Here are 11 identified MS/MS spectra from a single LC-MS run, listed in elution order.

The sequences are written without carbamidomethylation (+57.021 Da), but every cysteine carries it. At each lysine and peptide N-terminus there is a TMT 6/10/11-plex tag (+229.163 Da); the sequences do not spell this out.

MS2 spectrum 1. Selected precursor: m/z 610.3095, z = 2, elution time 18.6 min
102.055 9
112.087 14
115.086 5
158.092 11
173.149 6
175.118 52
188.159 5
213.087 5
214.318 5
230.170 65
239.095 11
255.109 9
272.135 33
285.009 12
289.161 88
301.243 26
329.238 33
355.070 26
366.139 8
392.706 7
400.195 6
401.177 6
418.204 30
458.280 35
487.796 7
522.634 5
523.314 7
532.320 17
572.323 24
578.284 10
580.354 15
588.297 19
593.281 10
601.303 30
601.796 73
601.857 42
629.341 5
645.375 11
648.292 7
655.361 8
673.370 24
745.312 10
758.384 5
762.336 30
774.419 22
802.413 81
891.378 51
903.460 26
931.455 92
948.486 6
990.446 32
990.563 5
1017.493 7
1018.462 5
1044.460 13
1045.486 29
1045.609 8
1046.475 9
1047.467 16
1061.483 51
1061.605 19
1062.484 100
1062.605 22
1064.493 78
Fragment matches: 931.455 (b6); 289.161 (y2); 802.413 (b5); 601.796 (precursor-NH3(2+)); 230.170 (intact tag); 175.118 (y1); 891.378 (y7); 458.280 (b2); 272.135 (y2-NH3); 329.238 (b1); 762.336 (y6); 601.303 (precursor-H2O(2+)); 418.204 (y3); 903.460 (a6); 301.243 (a1); 572.323 (b3); 673.370 (b4); 774.419 (a5); 112.087 (imm. R-NH3); 645.375 (a4); 158.092 (y1-NH3); 745.312 (y6-NH3); 102.055 (imm. E); 655.361 (b4-H2O); 648.292 (y5); 401.177 (y3-NH3); 400.195 (y3-H2O)
Assignment: VENTEENR
P(correct): 99%
Theoretical neutral mass: 1218.6043 Da
Bond coverage: 7 of 7
Observed mass: 1218.604 Da
Order taken from the database: none

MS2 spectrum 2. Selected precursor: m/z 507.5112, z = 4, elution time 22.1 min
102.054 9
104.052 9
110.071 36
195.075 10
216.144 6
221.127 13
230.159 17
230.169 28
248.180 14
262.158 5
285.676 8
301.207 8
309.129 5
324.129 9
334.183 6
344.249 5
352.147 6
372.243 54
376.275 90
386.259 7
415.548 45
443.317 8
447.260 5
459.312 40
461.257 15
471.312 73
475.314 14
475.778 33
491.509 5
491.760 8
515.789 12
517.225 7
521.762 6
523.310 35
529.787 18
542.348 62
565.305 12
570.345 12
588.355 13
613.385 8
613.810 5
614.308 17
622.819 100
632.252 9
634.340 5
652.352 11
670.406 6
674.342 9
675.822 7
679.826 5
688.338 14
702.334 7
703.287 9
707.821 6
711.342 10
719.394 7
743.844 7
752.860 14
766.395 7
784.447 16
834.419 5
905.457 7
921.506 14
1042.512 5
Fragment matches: 622.819 (b11(2+)); 376.275 (y1); 471.312 (b3); 542.348 (b4); 372.243 (b2); 415.548 (b11(3+)); 459.312 (y2-CH4SO); 110.071 (imm. H); 523.310 (y2); 230.169 (intact tag); 529.787 (b9(2+)); 230.159 (y2-CH4SO(2+)); 614.308 (b11-NH3(2+)); 784.447 (b7); 461.257 (b8(2+)); 752.860 (b13(2+)); 921.506 (b8); 688.338 (b12(2+)); 588.355 (y3-CH4SO); 565.305 (b10(2+)); 652.352 (y3); 102.054 (imm. E); 104.052 (imm. M); 324.129 (internal-HAD); 301.207 (b1); 613.385 (b5); 491.760 (precursor-CH4SO(4+) M+1); 443.317 (a3); 905.457 (y6-CH4SO); 719.394 (y4-CH4SO); 675.822 (y10-CH4SO(2+)); 670.406 (b6); 707.821 (y10(2+)); 491.509 (precursor-CH4SO(4+)); 1042.512 (y7-CH4SO); 634.340 (y3-H2O); 344.249 (a2); 262.158 (y2(2+)); 834.419 (y5-CH4SO); 309.129 (internal-GNH); 613.810 (b11-H2O(2+)); 679.826 (b12-NH3(2+))
Assignment: AAVAAGNHHADMEM[Oxidation]K
P(correct): 99%
Theoretical neutral mass: 2026.0130 Da
Bond coverage: 14 of 14
Observed mass: 2026.016 Da
Order taken from the database: none

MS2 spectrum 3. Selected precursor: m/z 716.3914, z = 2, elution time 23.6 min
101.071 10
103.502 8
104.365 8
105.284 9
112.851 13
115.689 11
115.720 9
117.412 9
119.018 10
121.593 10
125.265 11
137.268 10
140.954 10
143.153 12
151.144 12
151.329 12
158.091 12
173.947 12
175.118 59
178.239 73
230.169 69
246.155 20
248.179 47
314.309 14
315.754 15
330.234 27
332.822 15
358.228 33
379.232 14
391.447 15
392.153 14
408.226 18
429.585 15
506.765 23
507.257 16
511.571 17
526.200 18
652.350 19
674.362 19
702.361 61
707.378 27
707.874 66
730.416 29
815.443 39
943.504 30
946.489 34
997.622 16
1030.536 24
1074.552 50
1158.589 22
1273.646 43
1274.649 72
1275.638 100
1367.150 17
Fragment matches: 230.169 (intact tag); 707.874 (precursor-NH3(2+)); 702.361 (b4); 175.118 (y1); 1074.552 (y9); 815.443 (b5); 946.489 (y8); 358.228 (b1); 943.504 (b6); 730.416 (y6); 330.234 (a1); 707.378 (precursor-H2O(2+)); 1030.536 (b7); 1158.589 (b8); 674.362 (a4); 158.091 (y1-NH3); 101.071 (imm. Q)
Assignment: QQSELQSQVR
P(correct): 99%
Theoretical neutral mass: 1430.7680 Da
Bond coverage: 8 of 9
Observed mass: 1430.768 Da
Order taken from the database: S3-E4

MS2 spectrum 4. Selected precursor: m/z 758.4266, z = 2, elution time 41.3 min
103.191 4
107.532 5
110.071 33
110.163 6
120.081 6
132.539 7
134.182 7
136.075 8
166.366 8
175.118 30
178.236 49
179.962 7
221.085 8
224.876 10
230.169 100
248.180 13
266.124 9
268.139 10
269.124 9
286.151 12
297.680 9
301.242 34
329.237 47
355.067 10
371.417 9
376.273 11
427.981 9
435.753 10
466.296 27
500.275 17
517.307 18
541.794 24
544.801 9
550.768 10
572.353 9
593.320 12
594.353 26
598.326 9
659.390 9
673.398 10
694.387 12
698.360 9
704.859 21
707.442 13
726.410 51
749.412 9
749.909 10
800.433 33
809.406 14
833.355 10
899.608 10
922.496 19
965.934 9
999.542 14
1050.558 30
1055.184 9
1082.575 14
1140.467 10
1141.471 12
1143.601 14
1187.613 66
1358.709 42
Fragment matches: 230.169 (intact tag); 1187.613 (y9); 329.237 (b1); 301.242 (a1); 110.071 (imm. H); 1050.558 (y8); 175.118 (y1); 466.296 (b2); 594.353 (b3); 541.794 (b7-H2O(2+)); 922.496 (y7); 517.307 (y4); 500.275 (b6(2+)); 809.406 (y6); 999.542 (b6); 1082.575 (b7-H2O); 707.442 (b4); 286.151 (y2-NH3); 435.753 (b5(2+)); 749.909 (precursor-NH3(2+)); 266.124 (internal-HQ); 136.075 (imm. Y)
Assignment: VHQLYETIQR
P(correct): 99%
Theoretical neutral mass: 1514.8408 Da
Bond coverage: 7 of 9
Observed mass: 1514.839 Da
Order taken from the database: T7-Q9

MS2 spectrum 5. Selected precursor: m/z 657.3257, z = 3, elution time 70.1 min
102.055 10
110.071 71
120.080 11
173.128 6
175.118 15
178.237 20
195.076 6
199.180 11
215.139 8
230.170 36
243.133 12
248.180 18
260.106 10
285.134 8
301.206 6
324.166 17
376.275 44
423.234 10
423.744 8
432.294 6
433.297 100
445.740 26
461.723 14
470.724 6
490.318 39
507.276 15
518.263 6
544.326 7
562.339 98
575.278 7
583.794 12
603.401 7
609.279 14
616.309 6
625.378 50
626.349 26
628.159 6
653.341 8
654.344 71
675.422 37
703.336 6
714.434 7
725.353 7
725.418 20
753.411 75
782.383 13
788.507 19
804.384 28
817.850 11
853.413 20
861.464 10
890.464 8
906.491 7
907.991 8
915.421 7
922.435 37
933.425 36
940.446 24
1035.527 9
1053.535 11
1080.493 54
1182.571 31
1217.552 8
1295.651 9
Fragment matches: 753.411 (b5); 110.071 (imm. H); 654.344 (b4); 1080.493 (y9); 230.170 (intact tag); 933.425 (y8); 804.384 (y7); 626.349 (a4); 445.740 (b6(2+)); 725.418 (a5); 175.118 (y1); 507.276 (b3); 609.279 (y10(2+)); 583.794 (b8(2+)); 120.080 (imm. F); 102.055 (imm. E); 890.464 (b6); 1217.552 (y10); 915.421 (y8-H2O); 575.278 (y5); 703.336 (y6)
Assignment: GYGFVHFETQEAAER
P(correct): 99%
Theoretical neutral mass: 1968.9533 Da
Bond coverage: 9 of 14
Observed mass: 1968.955 Da
Order taken from the database: G1-G3, E11-E14

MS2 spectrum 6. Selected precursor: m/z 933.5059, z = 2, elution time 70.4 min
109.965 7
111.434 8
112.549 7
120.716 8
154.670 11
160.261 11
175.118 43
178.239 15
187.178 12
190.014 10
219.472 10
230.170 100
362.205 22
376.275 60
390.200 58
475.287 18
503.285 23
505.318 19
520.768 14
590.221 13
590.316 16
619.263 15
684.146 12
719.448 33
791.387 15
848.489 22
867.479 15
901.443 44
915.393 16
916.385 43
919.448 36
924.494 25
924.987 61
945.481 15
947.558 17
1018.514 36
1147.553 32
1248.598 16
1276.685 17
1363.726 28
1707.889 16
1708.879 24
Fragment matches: 230.170 (intact tag); 924.987 (precursor-NH3(2+)); 376.275 (y1); 390.200 (b1); 901.443 (b6-H2O); 919.448 (b6); 1018.514 (b7); 719.448 (y4); 1147.553 (b8); 1363.726 (y10); 924.494 (precursor-H2O(2+)); 503.285 (b2); 362.205 (a1); 848.489 (y5); 505.318 (y2); 475.287 (a2); 947.558 (y6); 1276.685 (y9); 1248.598 (b9); 590.316 (b3); 791.387 (b5)
Assignment: CISSNQVETLEK
P(correct): 99%
Theoretical neutral mass: 1864.9970 Da
Bond coverage: 10 of 11
Observed mass: 1864.997 Da
Order taken from the database: S4-N5

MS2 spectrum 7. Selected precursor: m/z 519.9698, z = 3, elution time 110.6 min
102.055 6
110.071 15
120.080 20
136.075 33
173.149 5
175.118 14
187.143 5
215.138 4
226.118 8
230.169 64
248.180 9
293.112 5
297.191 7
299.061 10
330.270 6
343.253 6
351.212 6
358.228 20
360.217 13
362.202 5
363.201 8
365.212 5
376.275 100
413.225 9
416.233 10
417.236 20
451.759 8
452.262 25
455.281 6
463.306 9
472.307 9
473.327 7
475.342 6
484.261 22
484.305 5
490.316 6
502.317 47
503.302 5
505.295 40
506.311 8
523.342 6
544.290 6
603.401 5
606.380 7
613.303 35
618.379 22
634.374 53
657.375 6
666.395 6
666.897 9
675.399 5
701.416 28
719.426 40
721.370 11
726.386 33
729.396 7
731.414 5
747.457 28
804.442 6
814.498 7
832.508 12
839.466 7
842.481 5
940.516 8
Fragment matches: 230.169 (intact tag); 719.426 (b4); 505.295 (b2); 613.303 (y5); 726.386 (y6); 701.416 (b4-H2O); 618.379 (b3); 484.261 (y4); 358.228 (b1); 120.080 (imm. F); 110.071 (imm. H); 175.118 (y1); 832.508 (b5); 413.225 (y3); 940.516 (y8); 814.498 (b5-H2O); 839.466 (y7); 102.055 (imm. E)
Assignment: QFITILEATHR
P(correct): 99%
Theoretical neutral mass: 1556.8878 Da
Bond coverage: 9 of 10
Observed mass: 1556.888 Da
Order taken from the database: T9-H10
Looks chimeric with: SSVPELIQVK/3 at m/z 519.99, with 376.275 (y1); 475.342 (y2); 503.302 (b3); 603.401 (y3); 729.396 (b5); 842.481 (b6)

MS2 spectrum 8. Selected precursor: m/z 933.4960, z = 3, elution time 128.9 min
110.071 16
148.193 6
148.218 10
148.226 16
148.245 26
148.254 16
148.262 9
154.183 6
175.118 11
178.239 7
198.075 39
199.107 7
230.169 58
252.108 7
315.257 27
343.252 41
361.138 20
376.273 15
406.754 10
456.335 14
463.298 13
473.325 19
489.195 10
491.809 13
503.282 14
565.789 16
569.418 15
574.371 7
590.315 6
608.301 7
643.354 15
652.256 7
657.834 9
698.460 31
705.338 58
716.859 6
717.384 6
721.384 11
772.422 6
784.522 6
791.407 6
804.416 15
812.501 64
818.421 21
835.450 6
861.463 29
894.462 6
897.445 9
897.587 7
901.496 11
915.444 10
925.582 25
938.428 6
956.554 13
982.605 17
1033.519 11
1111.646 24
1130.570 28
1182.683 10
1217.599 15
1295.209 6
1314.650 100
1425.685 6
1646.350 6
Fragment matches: 1314.650 (y12); 812.501 (b5); 230.169 (intact tag); 343.252 (b1); 698.460 (b4); 1130.570 (y10); 315.257 (a1); 925.582 (b6); 1111.646 (b8); 982.605 (b7); 565.789 (y10(2+)); 804.416 (y7); 569.418 (b3); 1217.599 (y11); 456.335 (b2); 1033.519 (y9); 175.118 (y1); 1182.683 (b9); 915.444 (y8-NH3); 657.834 (y12(2+)); 897.587 (a6); 199.107 (internal-PT); 717.384 (y6); 1425.685 (y13-NH3)
Assignment: ILLENLGEASSQPSPTQSTQEAIR
P(correct): 99%
Theoretical neutral mass: 2797.4661 Da
Bond coverage: 16 of 23
Observed mass: 2797.466 Da
Order taken from the database: S10-Q12, T16-Q17, T19-I23

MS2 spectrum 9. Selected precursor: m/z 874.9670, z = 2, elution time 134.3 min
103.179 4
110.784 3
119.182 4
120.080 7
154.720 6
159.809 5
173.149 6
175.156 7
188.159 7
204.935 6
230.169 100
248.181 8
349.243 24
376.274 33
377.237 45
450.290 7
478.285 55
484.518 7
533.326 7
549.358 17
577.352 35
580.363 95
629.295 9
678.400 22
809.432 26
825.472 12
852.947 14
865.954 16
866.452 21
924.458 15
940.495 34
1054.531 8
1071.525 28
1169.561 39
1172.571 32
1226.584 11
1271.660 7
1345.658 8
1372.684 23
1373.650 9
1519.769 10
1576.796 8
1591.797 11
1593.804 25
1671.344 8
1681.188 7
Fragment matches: 230.169 (intact tag); 580.363 (y3); 478.285 (b2); 377.237 (b1); 1169.561 (b8); 577.352 (b3); 940.495 (b6); 376.274 (y1); 1172.571 (y8); 1071.525 (y7); 809.432 (y5); 349.243 (a1); 1372.684 (y10); 678.400 (b4); 866.452 (precursor-NH3(2+)); 549.358 (a3); 865.954 (precursor-H2O(2+)); 924.458 (y6); 825.472 (b5); 1226.584 (b9); 1373.650 (b10); 1345.658 (a10); 1054.531 (b7); 120.080 (imm. F); 450.290 (a2)
Assignment: FTVTFDNDGFK
P(correct): 99%
Theoretical neutral mass: 1747.9187 Da
Bond coverage: 10 of 10
Observed mass: 1747.919 Da
Order taken from the database: none

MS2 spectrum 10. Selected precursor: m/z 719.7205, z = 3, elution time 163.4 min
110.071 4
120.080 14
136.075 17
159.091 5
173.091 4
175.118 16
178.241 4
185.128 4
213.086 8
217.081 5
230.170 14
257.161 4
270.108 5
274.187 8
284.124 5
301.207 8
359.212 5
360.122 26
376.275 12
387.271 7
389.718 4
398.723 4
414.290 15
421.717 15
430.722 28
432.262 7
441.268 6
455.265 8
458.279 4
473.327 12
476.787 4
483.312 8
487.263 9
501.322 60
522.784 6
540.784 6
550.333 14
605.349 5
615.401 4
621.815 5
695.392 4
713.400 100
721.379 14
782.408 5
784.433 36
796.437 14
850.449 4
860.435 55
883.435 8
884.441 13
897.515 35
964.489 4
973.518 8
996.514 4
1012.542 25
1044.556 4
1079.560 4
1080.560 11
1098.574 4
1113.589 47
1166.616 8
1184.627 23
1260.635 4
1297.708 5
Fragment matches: 713.400 (b5); 501.322 (b3); 860.435 (b6); 1113.589 (y9); 784.433 (y6); 897.515 (y7); 360.122 (internal-PDM[Oxidation]); 1012.542 (y8); 1184.627 (y10); 136.075 (imm. Y); 175.118 (y1); 414.290 (b2); 796.437 (b6-CH4SO); 230.170 (intact tag); 550.333 (y4); 473.327 (a3); 1166.616 (y10-H2O); 483.312 (b3-H2O); 301.207 (b1); 274.187 (y2); 213.086 (internal-PD); 973.518 (b7); 387.271 (y3); 1297.708 (y11); 217.081 (internal-TD); 1044.556 (b8); 257.161 (y2-NH3); 1260.635 (b10); 173.091 (internal-AT); 185.128 (internal-LA); 695.392 (b5-H2O)
Assignment: ALSPDM[Oxidation]LATDLAYYLVR
P(correct): 99%
Theoretical neutral mass: 2156.1390 Da
Bond coverage: 14 of 16
Observed mass: 2156.140 Da
Order taken from the database: P4-D5, A12-Y13

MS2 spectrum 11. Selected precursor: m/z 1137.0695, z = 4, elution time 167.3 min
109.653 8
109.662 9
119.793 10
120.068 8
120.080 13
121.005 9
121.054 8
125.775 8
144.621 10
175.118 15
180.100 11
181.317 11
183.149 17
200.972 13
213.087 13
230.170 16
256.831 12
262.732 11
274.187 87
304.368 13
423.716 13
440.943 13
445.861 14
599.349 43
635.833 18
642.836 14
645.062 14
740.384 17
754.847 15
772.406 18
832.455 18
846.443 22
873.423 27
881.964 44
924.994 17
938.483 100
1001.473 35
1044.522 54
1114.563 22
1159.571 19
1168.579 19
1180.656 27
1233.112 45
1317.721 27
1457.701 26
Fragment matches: 938.483 (b14(2+)); 274.187 (y2); 1044.522 (b16(2+)); 599.349 (y5); 1001.473 (y8); 873.423 (y7); 1180.656 (b8); 1317.721 (b9); 1457.701 (y12); 1114.563 (y9); 1168.579 (b18(2+)); 1159.571 (b18-H2O(2+)); 772.406 (b11(2+)); 230.170 (intact tag); 175.118 (y1); 213.087 (internal-PD); 120.080 (imm. F)
Assignment: FLGPEIFFHPEFANPDFTQPISEVVDEVIQNCPIDVR
P(correct): 90%
Theoretical neutral mass: 4544.2565 Da
Bond coverage: 13 of 36
Observed mass: 4544.249 Da
Order taken from the database: F1-F8, P10-E11, F12-N14, P15-D16, F17-T18, Q19-V25, D26-V28, N31-C32, P33-D35

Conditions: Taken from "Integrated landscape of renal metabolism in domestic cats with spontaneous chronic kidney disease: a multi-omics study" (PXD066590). Sample: Felis catus. Sample conditions: material: kidney cortex. Peptides were generated by digestion with trypsin. Data were collected on Orbitrap Fusion Lumos.